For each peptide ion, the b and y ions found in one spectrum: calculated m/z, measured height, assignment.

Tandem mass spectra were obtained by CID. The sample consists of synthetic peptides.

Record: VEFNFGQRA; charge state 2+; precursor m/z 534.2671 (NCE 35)
229.118 / 46% b2;
246.156 / 11% y2;
374.215 / 8% y3;
376.187 / 11% b3;
420.212 / 41% y7^2+;
431.236 / 68% y4;
484.733 / 7% y8^2+;
490.230 / 50% b4;
578.305 / 30% y5;
637.298 / 20% b5;
692.347 / 34% y6;
694.320 / 2% b6;
822.378 / 10% b7;
839.416 / 100% y7;
968.458 / 3% y8

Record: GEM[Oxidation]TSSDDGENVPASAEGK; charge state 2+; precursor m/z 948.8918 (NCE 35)
333.177 / 1% y3;
404.214 / 2% y4;
491.246 / 5% y5;
562.283 / 2% y6;
659.336 / 100% y7;
724.245 / 2% b7;
758.404 / 7% y8;
839.272 / 3% b8;
855.860 / 3% y17^2+;
872.447 / 7% y9;
1001.490 / 1% y10;
1025.336 / 3% b10;
1058.511 / 8% y11;
1139.379 / 4% b11;
1173.538 / 5% y12;
1238.448 / 47% b12;
1288.565 / 3% y13;
1375.597 / 6% y14;
1406.538 / 3% b14;
1462.629 / 3% y15;
1493.570 / 2% b15;
1563.677 / 2% y16;
1564.607 / 3% b16;
1693.649 / 3% b17

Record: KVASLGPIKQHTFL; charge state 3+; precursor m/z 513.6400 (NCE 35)
228.171 / 4% b2;
250.166 / 1% b5^2+;
279.170 / 24% y2;
299.208 / 3% b3;
327.203 / 5% b7^2+;
380.218 / 7% y3;
383.745 / 5% b8^2+;
386.240 / 2% b4;
387.219 / 4% y6^2+;
447.792 / 6% b9^2+;
492.287 / 21% y8^2+;
499.324 / 16% b5;
517.277 / 3% y4;
520.798 / 6% y9^2+;
556.345 / 18% b6;
577.340 / 4% y10^2+;
580.351 / 39% b11^2+;
620.856 / 7% y11^2+;
630.875 / 34% b12^2+;
645.336 / 3% y5;
653.398 / 2% b7;
656.375 / 100% y12^2+;
704.409 / 41% b13^2+;
705.909 / 94% y13^2+;
766.482 / 9% b8;
773.430 / 7% y6;
886.515 / 2% y7;
894.577 / 3% b9;
983.567 / 4% y8

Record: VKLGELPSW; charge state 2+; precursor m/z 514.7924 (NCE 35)
205.097 / 48% y1;
228.171 / 33% b2;
264.163 / 3% b5^2+;
292.129 / 28% y2;
341.255 / 6% b3;
369.231 / 8% b7^2+;
389.182 / 100% y3;
398.276 / 11% b4;
412.747 / 43% b8^2+;
465.258 / 6% y8^2+;
502.266 / 54% y4;
527.319 / 42% b5;
631.309 / 3% y5;
640.403 / 93% b6;
688.330 / 4% y6;
737.456 / 23% b7;
801.414 / 95% y7;
824.488 / 68% b8;
929.509 / 3% y8

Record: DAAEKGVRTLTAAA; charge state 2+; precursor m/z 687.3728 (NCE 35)
258.108 / 13% b3;
333.177 / 4% y4;
387.151 / 16% b4;
414.222 / 5% b8^2+;
430.253 / 2% y9^2+;
446.261 / 2% y5;
464.746 / 3% b9^2+;
494.301 / 14% y10^2+;
515.246 / 9% b5;
521.288 / 8% b10^2+;
547.309 / 3% y6;
558.822 / 11% y11^2+;
572.267 / 21% b6;
594.341 / 22% y12^2+;
607.330 / 47% b12^2+;
629.859 / 72% y13^2+;
642.849 / 100% b13^2+;
671.336 / 14% b7;
703.410 / 19% y7;
802.478 / 11% y8;
827.437 / 17% b8;
859.500 / 84% y9;
928.485 / 6% b9;
987.595 / 19% y10;
1041.569 / 20% b10;
1116.637 / 5% y11;
1142.616 / 3% b11;
1187.674 / 1% y12;
1213.654 / 4% b12

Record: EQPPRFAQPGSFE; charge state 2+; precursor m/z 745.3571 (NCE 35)
258.108 / 2% b2;
295.129 / 3% y2;
477.743 / 1% b8^2+;
526.270 / 1% b9^2+;
536.235 / 69% y5;
598.296 / 6% b11^2+;
608.315 / 3% b5;
616.807 / 100% y11^2+;
664.294 / 8% y6;
671.831 / 21% b12^2+;
680.836 / 3% y12^2+;
735.331 / 5% y7;
755.383 / 1% b6;
826.421 / 9% b7;
882.399 / 3% y8;
954.479 / 38% b8;
1108.553 / 1% b10;
1135.553 / 2% y10;
1195.585 / 2% b11;
1232.606 / 16% y11

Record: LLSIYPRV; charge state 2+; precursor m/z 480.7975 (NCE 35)
227.175 / 38% b2;
314.207 / 8% b3;
367.713 / 10% y6^2+;
371.240 / 16% y3;
422.258 / 3% b7^2+;
424.255 / 2% y7^2+;
427.292 / 7% b4;
534.303 / 34% y4;
590.355 / 6% b5;
647.388 / 11% y5;
734.420 / 100% y6;
847.504 / 2% y7

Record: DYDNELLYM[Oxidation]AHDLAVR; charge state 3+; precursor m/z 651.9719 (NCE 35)
279.098 / 7% b2;
391.219 / 1% y7^2+;
394.124 / 3% b3;
458.309 / 1% y4;
464.737 / 11% y8^2+;
508.167 / 2% b4;
546.269 / 28% y9^2+;
573.336 / 2% y5;
602.811 / 20% y10^2+;
637.210 / 9% b5;
659.353 / 22% y11^2+;
710.394 / 1% y6;
723.874 / 13% y12^2+;
750.294 / 4% b6;
781.432 / 26% y7;
838.409 / 100% y14^2+;
840.864 / 2% b14^2+;
863.378 / 4% b7;
890.398 / 3% b15^2+;
1026.442 / 1% b8

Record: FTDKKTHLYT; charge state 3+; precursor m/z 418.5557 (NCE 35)
120.066 / 5% y1;
249.123 / 4% b2;
283.129 / 6% y2;
317.663 / 1% y5^2+;
361.198 / 3% b6^2+;
364.150 / 10% b3;
381.711 / 2% y6^2+;
396.213 / 4% y3;
429.727 / 5% b7^2+;
445.758 / 33% y7^2+;
486.269 / 18% b8^2+;
503.272 / 8% y8^2+;
553.796 / 20% y9^2+;
567.801 / 100% b9^2+

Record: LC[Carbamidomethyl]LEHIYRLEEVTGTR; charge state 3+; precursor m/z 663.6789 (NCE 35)
274.122 / 8% b2;
333.188 / 2% y3;
387.206 / 3% b3;
434.236 / 5% y4;
516.249 / 3% b4;
530.791 / 9% y9^2+;
533.304 / 9% y5;
543.282 / 9% b8^2+;
599.824 / 8% b9^2+;
612.323 / 27% y10^2+;
653.308 / 6% b5;
668.865 / 3% y11^2+;
728.866 / 15% b11^2+;
737.394 / 49% y12^2+;
766.392 / 8% b6;
778.401 / 6% b12^2+;
791.389 / 4% y7;
801.915 / 41% y13^2+;
828.924 / 4% b13^2+;
857.435 / 2% b14^2+;
858.457 / 100% y14^2+;
904.473 / 4% y8;
907.959 / 2% b15^2+;
929.455 / 3% b7;
938.473 / 18% y15^2+